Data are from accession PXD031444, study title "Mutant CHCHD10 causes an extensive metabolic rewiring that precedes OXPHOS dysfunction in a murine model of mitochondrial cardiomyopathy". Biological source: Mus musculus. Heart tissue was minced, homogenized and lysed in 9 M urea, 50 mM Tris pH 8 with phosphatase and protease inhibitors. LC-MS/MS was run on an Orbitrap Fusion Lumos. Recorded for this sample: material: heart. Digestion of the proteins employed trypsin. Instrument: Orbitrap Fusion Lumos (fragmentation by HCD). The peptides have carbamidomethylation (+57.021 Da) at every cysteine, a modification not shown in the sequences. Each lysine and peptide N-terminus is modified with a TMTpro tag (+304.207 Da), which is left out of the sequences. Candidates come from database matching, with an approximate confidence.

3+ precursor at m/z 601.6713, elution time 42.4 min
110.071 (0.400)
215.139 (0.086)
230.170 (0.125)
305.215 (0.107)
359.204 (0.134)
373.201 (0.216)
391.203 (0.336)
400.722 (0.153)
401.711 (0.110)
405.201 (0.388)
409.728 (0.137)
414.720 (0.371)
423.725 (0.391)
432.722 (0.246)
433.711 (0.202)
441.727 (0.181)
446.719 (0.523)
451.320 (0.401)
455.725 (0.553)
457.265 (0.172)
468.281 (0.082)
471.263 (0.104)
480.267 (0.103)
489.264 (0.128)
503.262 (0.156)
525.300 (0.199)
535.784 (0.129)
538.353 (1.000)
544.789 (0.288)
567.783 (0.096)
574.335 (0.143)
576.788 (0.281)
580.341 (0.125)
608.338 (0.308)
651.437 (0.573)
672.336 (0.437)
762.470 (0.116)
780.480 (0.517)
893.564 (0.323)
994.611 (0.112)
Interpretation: YGM[+15.9949]HTLEISK
Probability: 0.99
Calculated monoisotopic mass: 1801.9894 Da
Precursor error: +1.5 ppm
Bonds covered: 9 of 9
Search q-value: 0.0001
Organism: Mus musculus
Fragment matches: 451.320 is y1 | 538.353 is y2 | 651.437 is y3 | 780.480 is y4 | 893.564 is y5 | 994.611 is y6 | 468.281 is b1 | 525.300 is b2 | 672.336 is b3 | 405.201 is b4(2+) | 455.725 is b5(2+) | 576.788 is b7(2+) | 762.470 is y4-18 | 608.338 is b3-64 | 446.719 is b5-18(2+) | 503.262 is b6-18(2+) | 567.783 is b7-18(2+) | 580.341 is precursor-64(3+) | 215.139 is internal-TL | 457.265 is internal-TLEI | 110.071 is immonium H | 305.215 is intact tag